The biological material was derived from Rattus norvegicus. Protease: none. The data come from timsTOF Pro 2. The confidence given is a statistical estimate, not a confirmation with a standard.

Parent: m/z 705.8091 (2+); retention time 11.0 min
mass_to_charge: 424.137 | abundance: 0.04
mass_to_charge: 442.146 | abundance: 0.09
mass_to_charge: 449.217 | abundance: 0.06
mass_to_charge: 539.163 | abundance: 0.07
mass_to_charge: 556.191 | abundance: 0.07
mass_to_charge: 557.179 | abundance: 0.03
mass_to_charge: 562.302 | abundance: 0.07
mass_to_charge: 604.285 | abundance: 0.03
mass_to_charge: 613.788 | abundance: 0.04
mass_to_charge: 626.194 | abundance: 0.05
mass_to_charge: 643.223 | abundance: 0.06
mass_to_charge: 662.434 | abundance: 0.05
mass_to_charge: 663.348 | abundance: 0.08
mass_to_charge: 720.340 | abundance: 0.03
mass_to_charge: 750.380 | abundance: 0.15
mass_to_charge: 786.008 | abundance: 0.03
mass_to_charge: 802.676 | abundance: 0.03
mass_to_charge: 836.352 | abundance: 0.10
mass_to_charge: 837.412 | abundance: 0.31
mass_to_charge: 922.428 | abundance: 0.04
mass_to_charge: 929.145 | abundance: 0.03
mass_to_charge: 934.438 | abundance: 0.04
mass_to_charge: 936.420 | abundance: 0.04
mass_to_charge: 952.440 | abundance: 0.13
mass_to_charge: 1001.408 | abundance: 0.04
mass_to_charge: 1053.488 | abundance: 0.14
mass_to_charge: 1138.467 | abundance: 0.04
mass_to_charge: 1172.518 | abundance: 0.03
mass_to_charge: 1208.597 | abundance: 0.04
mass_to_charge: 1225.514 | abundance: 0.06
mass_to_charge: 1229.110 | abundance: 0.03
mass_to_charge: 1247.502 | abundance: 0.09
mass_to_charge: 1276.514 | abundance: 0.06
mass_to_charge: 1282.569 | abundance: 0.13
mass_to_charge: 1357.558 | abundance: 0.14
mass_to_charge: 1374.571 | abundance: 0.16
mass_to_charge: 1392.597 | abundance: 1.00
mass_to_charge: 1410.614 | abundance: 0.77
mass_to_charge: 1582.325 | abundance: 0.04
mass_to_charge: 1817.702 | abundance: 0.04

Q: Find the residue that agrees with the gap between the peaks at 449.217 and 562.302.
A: Spacing 113.085 -> leucine or isoleucine (L/I), residue mass 113.084.

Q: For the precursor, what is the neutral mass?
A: Result 1409.604 Da; calc: (m/z − 1.00728) × 2.

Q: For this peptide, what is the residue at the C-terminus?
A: Valine (V)

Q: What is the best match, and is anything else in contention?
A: QGGDTDSSTLGHHV (prob. 99%)

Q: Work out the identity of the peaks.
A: {"442.146": "b5-NH3", "449.217": "y4", "556.191": "b6-H2O", "557.179": "b6-NH3", "562.302": "y5", "643.223": "b7-H2O", "663.348": "y6", "750.380": "y7", "837.412": "y8", "934.438": "y9-H2O", "952.440": "y9", "1001.408": "b11-H2O", "1053.488": "y10", "1138.467": "b12-H2O", "1225.514": "y12", "1276.514": "b13-NH3", "1282.569": "y13", "1410.614": "p"}

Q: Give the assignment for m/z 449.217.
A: The m/z 449.217 peak is y4, meaning the last 4 residues (GHHV), charge 1+.

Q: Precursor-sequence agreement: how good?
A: From the calculated m/z, 705.8158, an error of -9.6 ppm follows.

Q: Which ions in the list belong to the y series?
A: y4, y5, y6, y7, y8, y9, y10, y12 and y13.